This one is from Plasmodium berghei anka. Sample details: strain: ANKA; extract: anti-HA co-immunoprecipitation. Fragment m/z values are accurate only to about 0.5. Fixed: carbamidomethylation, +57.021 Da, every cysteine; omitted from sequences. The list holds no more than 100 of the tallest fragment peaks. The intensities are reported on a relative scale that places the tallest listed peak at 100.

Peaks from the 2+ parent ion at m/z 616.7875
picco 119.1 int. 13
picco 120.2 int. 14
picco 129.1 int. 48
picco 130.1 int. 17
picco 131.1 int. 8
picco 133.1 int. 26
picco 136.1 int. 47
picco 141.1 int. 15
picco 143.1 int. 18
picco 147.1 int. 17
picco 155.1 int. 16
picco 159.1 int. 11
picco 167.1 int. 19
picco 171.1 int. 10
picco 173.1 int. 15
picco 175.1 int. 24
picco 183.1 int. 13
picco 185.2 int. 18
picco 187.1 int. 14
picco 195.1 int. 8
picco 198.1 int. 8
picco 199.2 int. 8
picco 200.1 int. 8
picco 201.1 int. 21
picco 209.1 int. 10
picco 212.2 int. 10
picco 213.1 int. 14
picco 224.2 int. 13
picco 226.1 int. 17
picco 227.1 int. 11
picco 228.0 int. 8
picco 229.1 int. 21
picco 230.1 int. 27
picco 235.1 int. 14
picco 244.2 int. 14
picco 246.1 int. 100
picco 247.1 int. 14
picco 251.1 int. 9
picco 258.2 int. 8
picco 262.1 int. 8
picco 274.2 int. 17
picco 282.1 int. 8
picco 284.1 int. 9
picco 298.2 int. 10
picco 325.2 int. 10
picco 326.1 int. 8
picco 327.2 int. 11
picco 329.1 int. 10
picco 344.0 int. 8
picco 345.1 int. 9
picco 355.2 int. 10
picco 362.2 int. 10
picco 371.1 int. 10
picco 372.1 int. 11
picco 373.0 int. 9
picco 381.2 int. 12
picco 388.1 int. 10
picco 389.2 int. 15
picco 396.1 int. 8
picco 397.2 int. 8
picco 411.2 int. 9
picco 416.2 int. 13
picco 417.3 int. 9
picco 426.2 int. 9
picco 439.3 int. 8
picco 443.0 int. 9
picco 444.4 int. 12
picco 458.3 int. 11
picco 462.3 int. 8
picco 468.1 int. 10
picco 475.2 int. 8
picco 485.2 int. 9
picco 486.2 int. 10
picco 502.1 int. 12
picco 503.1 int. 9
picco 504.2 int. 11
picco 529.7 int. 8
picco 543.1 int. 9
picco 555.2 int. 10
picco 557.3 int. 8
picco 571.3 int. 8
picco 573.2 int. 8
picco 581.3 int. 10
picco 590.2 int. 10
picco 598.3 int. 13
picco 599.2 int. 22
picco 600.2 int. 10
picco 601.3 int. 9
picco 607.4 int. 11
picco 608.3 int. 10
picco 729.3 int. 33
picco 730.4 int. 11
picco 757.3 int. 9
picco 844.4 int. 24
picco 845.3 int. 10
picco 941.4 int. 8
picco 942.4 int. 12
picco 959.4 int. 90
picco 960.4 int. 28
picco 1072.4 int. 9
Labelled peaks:
y1 +R	175.1
y3 +NV	388.1
y6 +INN	729.3
y7 +D	844.4
y8 +D	959.4
b3 +CLD	389.2
b4 +D	504.2
b3-H2O	371.1
b4-H2O	486.2
a1	133.1
a2	246.1
y2 or b2	274.2
y8-H2O or b8-H2O	941.4
y6 13C	730.4
y8 13C	960.4
Best hit: CLDDINNNVR (0.99)
Molecular formula: C48H81N17O19S | Calculated monoisotopic mass: 1231.5615 Da | Precursor mass error: -0.9 ppm | Matched intensity: 29% | Neutral mass: 1231.560 Da